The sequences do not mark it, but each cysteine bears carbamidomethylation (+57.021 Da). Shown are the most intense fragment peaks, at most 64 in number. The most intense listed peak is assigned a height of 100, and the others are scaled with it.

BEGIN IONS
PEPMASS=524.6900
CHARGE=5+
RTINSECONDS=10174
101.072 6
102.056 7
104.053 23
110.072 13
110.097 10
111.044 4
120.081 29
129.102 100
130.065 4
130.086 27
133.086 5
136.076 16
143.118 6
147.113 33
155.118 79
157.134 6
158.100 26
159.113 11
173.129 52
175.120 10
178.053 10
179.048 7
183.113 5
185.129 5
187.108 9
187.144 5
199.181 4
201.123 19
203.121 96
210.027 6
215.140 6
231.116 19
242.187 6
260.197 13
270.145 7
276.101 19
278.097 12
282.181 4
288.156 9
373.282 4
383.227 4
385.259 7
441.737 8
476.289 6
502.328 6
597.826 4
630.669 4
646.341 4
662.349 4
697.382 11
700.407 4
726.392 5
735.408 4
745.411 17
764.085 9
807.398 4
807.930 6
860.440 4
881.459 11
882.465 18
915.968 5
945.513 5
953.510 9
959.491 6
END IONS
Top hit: VMVSISLKFYKELQAHGADELLK
ID confidence: 99%
Competing matches: n/a
Chemical formula: C120H195N29O34S | Monoisotopic mass: 2618.4142 Da | Mass error: -0.2 ppm | Explained intensity: 70% | Cleavages seen: 16 of 22 | Protein match: Actin-related protein 2/3 complex subunit 2 (ARPC2, O15144) | Residues: 55-77 | Organism: Homo sapiens | Order taken from the database: V1-M2, S4-I5, S6-L7, L13-Q14, G17-D19
Peak annotations: {"101.072": "immonium Q", "102.056": "immonium E", "104.053": "immonium M", "110.072": "immonium H", "120.081": "immonium F", "129.102": "y1-H2O", "130.086": "y1-NH3", "136.076": "immonium Y", "147.113": "y1", "159.113": "int(VS-CO)", "173.129": "int(SI-CO)", "183.113": "int(SI-H2O)", "187.108": "int(VS)", "187.144": "y3 2+", "201.123": "int(SI)", "203.121": "a2", "231.116": "b2", "242.187": "y2-H2O", "260.197": "y2", "270.145": "int(SIS-H2O)", "288.156": "int(SIS)", "373.282": "y3", "441.737": "y8 2+", "476.289": "int(SLKF)", "502.328": "y4", "597.826": "y11 2+", "630.669": "y16 3+", "662.349": "y12 2+", "697.382": "y18 3+", "726.392": "y13 2+", "745.411": "y7", "764.085": "y20 3+", "807.930": "y14 2+", "881.459": "y15 2+", "882.465": "y8", "945.513": "y16 2+", "953.510": "y9"}

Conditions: The origin of the sample is Homo sapiens. Recorded for this sample: material: peripheral blood mononuclear cells; treatment: inflammatory stimulation; extract: cytoplasmic protein fraction; method: Q Exactive, shotgun LC-MS/MS. Enzymatic digestion was performed using trypsin. Precursor fragmentation: HCD.